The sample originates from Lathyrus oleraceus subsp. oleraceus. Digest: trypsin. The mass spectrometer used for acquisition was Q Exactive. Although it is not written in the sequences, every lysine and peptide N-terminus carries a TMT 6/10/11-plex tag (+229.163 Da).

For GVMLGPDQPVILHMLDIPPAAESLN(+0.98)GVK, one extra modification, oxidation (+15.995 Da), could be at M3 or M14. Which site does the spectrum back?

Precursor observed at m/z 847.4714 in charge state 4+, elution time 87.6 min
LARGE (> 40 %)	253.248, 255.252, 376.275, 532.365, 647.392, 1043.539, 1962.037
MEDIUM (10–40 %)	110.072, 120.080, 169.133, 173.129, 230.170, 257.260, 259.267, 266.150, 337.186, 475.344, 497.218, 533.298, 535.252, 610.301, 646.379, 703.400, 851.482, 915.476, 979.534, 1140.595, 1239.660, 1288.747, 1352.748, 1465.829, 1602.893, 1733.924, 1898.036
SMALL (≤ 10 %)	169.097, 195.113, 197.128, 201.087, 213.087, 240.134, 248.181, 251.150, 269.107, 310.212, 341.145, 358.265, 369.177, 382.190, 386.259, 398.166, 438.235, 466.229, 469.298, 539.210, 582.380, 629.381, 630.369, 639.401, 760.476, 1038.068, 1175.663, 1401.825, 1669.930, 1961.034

Site = M3; peptide = GVM(+15.99)LGPDQPVILHMLDIPPAAESLN(+0.98)GVK. The signal assigned to b5+ at 703.400, b8+ at 1043.539 and b10+ at 1239.660 is compatible with M3 and not with M14.

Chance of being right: 0.99
Fragment annotation: Imm-H 110.072, internal PA 169.097, internal PV-CO 169.133, internal PP 195.113, internal PV 197.128, internal AE 201.087, internal PD 213.087, tag ion 230.170, internal PAA 240.134, internal LH 251.150, internal PPA 266.150, internal HM 269.107, internal PVI 310.212, internal PPAA 337.186, internal PDQ 341.145, a2+ 358.265, internal PAAE 369.177, y1+ 376.275, internal LHM 382.190, b2+ 386.259, internal GPDQ 398.166, internal PPAAE 466.229, b3-CH4SO+ 469.298, y2+ 475.344, internal HMLD 497.218, y3+ 532.365, b3+ 533.298, b4-CH4SO+ 582.380, y4-H2O+ 629.381, y4-NH3+ 630.369, b5-CH4SO+ 639.401, b4+ 646.379, y4+ 647.392, b5+ 703.400, y5+ 760.476, b7-CH4SO+ 851.482, b7+ 915.476, b8-CH4SO+ 979.534, b17++ 1038.068, b8+ 1043.539, b9+ 1140.595, b10-CH4SO+ 1175.663, b10+ 1239.660, b11-CH4SO+ 1288.747, b11+ 1352.748, b12-CH4SO+ 1401.825, b12+ 1465.829, b13+ 1602.893, b14-CH4SO+ 1669.930, b14+ 1733.924, b16-CH4SO+ 1898.036, b16+ 1962.037